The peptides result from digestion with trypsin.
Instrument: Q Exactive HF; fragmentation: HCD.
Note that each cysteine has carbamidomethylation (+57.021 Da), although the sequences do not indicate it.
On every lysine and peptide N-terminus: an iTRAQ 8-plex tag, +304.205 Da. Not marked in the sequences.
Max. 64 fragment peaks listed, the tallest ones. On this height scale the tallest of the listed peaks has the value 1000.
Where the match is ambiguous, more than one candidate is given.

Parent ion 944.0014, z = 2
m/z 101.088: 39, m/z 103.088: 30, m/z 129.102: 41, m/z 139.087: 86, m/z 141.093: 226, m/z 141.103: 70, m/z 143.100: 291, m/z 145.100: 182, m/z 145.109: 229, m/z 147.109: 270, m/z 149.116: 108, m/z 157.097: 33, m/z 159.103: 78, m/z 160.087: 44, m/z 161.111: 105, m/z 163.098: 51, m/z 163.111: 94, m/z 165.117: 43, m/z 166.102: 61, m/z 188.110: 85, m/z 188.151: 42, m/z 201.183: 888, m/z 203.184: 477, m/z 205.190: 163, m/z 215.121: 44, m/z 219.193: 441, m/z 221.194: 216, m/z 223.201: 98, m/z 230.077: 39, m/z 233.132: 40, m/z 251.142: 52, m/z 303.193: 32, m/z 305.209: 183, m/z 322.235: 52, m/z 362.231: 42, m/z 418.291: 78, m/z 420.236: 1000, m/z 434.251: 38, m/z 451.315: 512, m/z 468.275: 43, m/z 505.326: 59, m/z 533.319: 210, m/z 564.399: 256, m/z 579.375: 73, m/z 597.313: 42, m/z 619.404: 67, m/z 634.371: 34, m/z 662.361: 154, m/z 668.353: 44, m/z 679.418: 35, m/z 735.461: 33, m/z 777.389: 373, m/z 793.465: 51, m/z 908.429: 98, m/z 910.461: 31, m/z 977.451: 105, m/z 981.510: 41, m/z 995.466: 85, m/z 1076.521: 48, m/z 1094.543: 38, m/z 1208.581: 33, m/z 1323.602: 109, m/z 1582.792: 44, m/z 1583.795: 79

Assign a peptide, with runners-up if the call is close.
{"DVEEMSVNDIK": "secure, 99%"}

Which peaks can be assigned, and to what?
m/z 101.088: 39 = ?, m/z 103.088: 30 = ?, m/z 129.102: 41 = ?, m/z 139.087: 86 = ?, m/z 141.093: 226 = ?, m/z 141.103: 70 = ?, m/z 143.100: 291 = ?, m/z 145.100: 182 = ?, m/z 145.109: 229 = ?, m/z 147.109: 270 = ?, m/z 149.116: 108 = ?, m/z 157.097: 33 = ?, m/z 159.103: 78 = ?, m/z 160.087: 44 = ?, m/z 161.111: 105 = ?, m/z 163.098: 51 = ?, m/z 163.111: 94 = ?, m/z 165.117: 43 = ?, m/z 166.102: 61 = ?, m/z 188.110: 85 = ?, m/z 188.151: 42 = ?, m/z 201.183: 888 = ?, m/z 203.184: 477 = ?, m/z 205.190: 163 = ?, m/z 215.121: 44 = ?, m/z 219.193: 441 = ?, m/z 221.194: 216 = ?, m/z 223.201: 98 = ?, m/z 230.077: 39 = ?, m/z 233.132: 40 = ?, m/z 251.142: 52 = ?, m/z 303.193: 32 = ?, m/z 305.209: 183 = intact tag, m/z 322.235: 52 = ?, m/z 362.231: 42 = ?, m/z 418.291: 78 = ?, m/z 420.236: 1000 = b1, m/z 434.251: 38 = ?, m/z 451.315: 512 = y1, m/z 468.275: 43 = ?, m/z 505.326: 59 = ?, m/z 533.319: 210 = ?, m/z 564.399: 256 = y2, m/z 579.375: 73 = ?, m/z 597.313: 42 = ?, m/z 619.404: 67 = ?, m/z 634.371: 34 = ?, m/z 662.361: 154 = ?, m/z 668.353: 44 = ?, m/z 679.418: 35 = y3, m/z 735.461: 33 = ?, m/z 777.389: 373 = b4, m/z 793.465: 51 = y4, m/z 908.429: 98 = b5, m/z 910.461: 31 = ?, m/z 977.451: 105 = b6-H2O, m/z 981.510: 41 = ?, m/z 995.466: 85 = b6, m/z 1076.521: 48 = b7-H2O, m/z 1094.543: 38 = b7, m/z 1208.581: 33 = b8, m/z 1323.602: 109 = b9, m/z 1582.792: 44 = ?, m/z 1583.795: 79 = ?

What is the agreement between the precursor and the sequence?
Calculated m/z: 944.0031; error: -1.8 ppm.